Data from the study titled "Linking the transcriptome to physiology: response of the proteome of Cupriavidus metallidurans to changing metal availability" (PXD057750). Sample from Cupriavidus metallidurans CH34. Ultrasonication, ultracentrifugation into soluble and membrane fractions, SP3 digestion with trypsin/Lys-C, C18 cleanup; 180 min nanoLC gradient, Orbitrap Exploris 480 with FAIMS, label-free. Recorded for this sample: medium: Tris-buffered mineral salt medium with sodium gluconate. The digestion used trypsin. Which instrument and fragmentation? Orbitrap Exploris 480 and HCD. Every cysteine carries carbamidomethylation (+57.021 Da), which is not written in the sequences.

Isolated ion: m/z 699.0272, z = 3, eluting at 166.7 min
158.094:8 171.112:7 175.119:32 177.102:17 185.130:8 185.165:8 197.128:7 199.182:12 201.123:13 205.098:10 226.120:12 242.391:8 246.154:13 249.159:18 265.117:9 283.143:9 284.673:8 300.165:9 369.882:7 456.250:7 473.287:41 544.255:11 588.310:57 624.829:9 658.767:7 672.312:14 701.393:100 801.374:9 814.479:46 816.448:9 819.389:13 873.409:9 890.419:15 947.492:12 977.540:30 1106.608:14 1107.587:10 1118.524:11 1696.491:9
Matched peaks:
* 701.39 = y6
* 588.31 = y5
* 814.48 = y7
* 473.29 = y4
* 175.12 = y1
* 977.54 = y8
* 177.10 = a2
* 890.42 = b10
* 672.31 = b8
* 246.15 = y2
* 819.39 = b9
* 226.12 = int PQ
* 544.26 = b6
* 1118.52 = b12
* 205.10 = b2
* 801.37 = b9-H2O
* 158.09 = y1-NH3
* 185.13 = int IA
* 456.25 = y4-NH3
* 171.11 = int AV
Interpretation: GFGGPQGAFAVEYILDNIAR (secure, 99%)
Precursor error: +3.0 ppm; Matched intensity: 71%; Bonds covered: 12 of 19; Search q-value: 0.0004; Protein: Xanthine dehydrogenase, subunit B (xdhB, Q1LPZ8); Taxon: Cupriavidus metallidurans; Precursor neutral mass: 2094.060 Da; Order taken from the database: G1-F2, G3-Q6, G7-A8, V11-E12, N17-I18